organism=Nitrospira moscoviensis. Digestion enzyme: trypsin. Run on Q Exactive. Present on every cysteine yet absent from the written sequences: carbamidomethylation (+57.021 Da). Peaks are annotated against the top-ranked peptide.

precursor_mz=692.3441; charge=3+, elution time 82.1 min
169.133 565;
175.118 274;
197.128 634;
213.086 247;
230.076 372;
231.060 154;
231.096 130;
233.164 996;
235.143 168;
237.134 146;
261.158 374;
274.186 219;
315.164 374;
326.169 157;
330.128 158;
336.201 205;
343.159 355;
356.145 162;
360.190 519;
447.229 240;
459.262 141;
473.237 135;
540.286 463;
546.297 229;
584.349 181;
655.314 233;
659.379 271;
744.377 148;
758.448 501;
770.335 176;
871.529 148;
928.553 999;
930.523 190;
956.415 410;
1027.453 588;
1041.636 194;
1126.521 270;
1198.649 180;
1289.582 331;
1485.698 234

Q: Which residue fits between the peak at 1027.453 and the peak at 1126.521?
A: They sit 99.068 apart, and that matches valine (V) (residue mass 99.068).

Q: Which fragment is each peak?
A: y1 175.118; y2 274.186; y4 540.286; y5 655.314; y6 770.335; y7 956.415; y8 1027.453; y9 1126.521; y10 1289.582; y12 1485.698; b2 261.158; b4-H2O 473.237; a2 233.164; int. PVY 360.190

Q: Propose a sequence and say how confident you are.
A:
1. FLETVPVYVAWDDHEVR: 99%

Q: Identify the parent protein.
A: Phosphodiesterase/alkaline phosphatase D (NITMOv2_0926, A0A0K2G8U6), residues 243 to 259.

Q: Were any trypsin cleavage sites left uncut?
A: Zero missed sites.